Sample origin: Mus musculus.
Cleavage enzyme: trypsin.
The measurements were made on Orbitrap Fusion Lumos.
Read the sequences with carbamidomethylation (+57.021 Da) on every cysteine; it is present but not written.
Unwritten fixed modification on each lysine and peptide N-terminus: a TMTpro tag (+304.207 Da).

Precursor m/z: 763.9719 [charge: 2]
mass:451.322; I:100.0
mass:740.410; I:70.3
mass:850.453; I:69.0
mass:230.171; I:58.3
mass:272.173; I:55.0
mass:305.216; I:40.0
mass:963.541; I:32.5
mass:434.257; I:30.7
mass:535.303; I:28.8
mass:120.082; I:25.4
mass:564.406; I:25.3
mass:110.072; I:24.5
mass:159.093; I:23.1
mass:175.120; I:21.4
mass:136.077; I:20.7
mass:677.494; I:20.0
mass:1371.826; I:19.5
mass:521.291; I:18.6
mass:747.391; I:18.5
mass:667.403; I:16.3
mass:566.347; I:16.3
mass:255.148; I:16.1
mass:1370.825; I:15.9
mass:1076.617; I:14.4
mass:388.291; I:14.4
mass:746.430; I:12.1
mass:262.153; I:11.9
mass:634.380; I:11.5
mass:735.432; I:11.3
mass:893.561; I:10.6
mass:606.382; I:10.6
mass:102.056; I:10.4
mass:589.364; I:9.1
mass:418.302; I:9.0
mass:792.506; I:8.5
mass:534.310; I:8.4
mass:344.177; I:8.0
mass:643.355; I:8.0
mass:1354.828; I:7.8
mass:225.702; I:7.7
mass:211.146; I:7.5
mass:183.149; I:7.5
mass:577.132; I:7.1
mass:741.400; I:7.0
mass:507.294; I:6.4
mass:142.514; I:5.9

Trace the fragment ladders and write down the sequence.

In neutral form, the 2+ precursor at m/z 763.9719 has a mass of 1525.929 Da.

y series, C-terminal residue first, counted from water plus a proton (19.018):
y1 451.322: +432.304 = K(+304.21)
y2 564.406: +113.084 = L/I
y3 677.494: +113.088 = L/I
y4 792.506: +115.012 = D
y5 893.561: +101.055 = T
Beyond the last y ion, up to the whole peptide (MH+): 633.38 = an open gap

b-ion ladder, read starting at the N-terminus, from a single proton (1.007):
b1 434.257: +433.250 = E with the terminal +304.21
b2 521.291: +87.034 = S
b3 634.380: +113.089 = L/I
b4 735.432: +101.052 = T
b5 850.453: +115.021 = D
b6 963.541: +113.088 = L/I
b7 1076.617: +113.076 = L/I
From the final b ion to the whole peptide (MH+ minus water): 432.31 = K(+304.21)

Peptide: ESITDIIK | calculated mass: 1525.921 Da. The masses do not tell L from I, so that choice is not read from the ladders.

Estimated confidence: 0.99
Assigned peaks: 451.32 -> y1; 850.45 -> b5; 305.22 -> cleaved tag; 963.54 -> b6; 434.26 -> b1; 564.41 -> y2; 677.49 -> y3; 521.29 -> b2; 1076.62 -> b7; 634.38 -> b3; 735.43 -> b4; 893.56 -> y5; 606.38 -> a3; 102.06 -> imm. E; 792.51 -> y4